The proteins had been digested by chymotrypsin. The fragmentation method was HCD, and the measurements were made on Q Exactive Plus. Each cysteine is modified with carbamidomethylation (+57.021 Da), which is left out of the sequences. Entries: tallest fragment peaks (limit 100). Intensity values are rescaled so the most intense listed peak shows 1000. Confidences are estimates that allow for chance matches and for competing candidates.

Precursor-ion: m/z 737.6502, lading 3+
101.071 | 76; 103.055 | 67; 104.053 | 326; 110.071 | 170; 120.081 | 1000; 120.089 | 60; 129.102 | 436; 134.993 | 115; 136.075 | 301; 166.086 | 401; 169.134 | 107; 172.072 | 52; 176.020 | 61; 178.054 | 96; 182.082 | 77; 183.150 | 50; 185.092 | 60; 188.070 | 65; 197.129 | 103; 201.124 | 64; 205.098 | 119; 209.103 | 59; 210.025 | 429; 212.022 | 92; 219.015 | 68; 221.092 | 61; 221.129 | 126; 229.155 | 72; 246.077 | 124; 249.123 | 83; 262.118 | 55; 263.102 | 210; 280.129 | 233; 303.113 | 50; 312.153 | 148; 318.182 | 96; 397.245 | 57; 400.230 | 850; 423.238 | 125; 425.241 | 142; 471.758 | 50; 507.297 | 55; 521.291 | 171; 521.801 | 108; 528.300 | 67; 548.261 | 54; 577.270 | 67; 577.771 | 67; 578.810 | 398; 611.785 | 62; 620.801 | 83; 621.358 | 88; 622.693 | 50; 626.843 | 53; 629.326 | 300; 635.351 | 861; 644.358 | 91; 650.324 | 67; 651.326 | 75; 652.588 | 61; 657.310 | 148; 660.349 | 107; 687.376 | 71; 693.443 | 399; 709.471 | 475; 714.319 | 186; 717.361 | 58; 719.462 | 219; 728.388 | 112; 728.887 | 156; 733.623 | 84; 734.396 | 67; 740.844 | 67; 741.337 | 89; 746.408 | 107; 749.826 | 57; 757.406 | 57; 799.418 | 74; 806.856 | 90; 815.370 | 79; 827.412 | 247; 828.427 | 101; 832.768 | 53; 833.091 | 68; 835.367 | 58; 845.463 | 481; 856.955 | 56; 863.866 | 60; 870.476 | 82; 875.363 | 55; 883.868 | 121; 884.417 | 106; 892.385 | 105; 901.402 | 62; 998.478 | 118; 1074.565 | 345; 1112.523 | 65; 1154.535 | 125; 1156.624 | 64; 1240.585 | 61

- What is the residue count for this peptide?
  The peptide has 24 residues.

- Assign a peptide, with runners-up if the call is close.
  GNSRGGGAGLGNNQGSNMGGGMNF
Confidence in the match: 99%

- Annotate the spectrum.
  101.071 [Q immonium], 104.053 [M immonium], 120.081 [F immonium], 166.086 [y1], 172.072 [b2], 262.118 [y2-H2O], 263.102 [y2-NH3], 280.129 [y2], 303.113 [internal-NMG], 611.785 [b14-H2O++], 620.801 [b14++], 657.310 [b8], 714.319 [b9], 740.844 [b17-H2O++], 741.337 [b17-NH3++], 749.826 [b17++], 799.418 [a10], 806.856 [b18-NH3++], 815.370 [b18++], 827.412 [b10], 835.367 [b19-NH3++], 863.866 [b20-NH3++], 884.417 [b11], 892.385 [b21-NH3++], 998.478 [b12], 1112.523 [b13], 1240.585 [b14]
Probably co-isolated: RKDPYGKPVDIW (2+, m/z 737.39): 205.098 [y1], 318.182 [y2], 400.230 [b3], 629.326 [y5], 660.349 [b5], 845.463 [b7], 1074.565 [y9]